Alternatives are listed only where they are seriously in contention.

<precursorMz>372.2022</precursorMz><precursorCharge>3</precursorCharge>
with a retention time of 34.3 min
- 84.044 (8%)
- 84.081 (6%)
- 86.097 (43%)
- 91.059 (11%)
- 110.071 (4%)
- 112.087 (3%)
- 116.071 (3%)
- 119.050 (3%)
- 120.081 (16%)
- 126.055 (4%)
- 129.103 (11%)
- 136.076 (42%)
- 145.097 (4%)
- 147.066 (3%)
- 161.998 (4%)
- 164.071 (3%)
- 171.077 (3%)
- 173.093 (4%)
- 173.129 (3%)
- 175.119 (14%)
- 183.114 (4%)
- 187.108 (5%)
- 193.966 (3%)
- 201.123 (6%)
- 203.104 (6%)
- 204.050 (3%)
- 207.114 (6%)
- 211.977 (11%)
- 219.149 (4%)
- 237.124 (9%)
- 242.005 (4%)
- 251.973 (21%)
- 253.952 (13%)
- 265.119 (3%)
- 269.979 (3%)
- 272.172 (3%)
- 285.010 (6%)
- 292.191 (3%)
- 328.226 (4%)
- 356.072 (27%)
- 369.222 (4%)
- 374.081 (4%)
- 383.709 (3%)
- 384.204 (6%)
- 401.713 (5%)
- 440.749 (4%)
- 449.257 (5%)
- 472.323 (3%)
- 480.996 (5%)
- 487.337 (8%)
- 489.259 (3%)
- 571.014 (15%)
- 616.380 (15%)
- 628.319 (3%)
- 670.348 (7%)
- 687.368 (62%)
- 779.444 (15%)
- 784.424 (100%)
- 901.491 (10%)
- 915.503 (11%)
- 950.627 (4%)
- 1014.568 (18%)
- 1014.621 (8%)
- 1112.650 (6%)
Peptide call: YATYEAIRK
Estimated confidence: high, 95%
Formula: C51H79N13O15; Theoretical neutral mass: 1113.5819 Da; Backbone bonds with an ion: 4 of 8; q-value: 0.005; Measured neutral mass: 1113.585 Da
Fragment annotation: {"immonium E-H2O": 84.044, "immonium K-NH3": 84.081, "immonium L/I": 86.097, "immonium R-NH3": 112.087, "y1-H2O": 129.103, "immonium Y": 136.076, "a2": 207.114, "y7++": 440.749, "y4": 487.337, "y5": 616.380, "y6": 779.444}

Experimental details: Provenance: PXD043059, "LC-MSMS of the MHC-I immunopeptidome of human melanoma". The sample under study is from Homo sapiens. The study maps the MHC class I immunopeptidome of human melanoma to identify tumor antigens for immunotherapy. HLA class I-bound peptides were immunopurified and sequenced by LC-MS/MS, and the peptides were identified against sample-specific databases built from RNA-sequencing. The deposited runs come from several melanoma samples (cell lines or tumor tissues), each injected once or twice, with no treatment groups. Sample details: extract: MHC class I immunoprecipitated peptides. No protease was added before measurement. Instrument = orbitrap.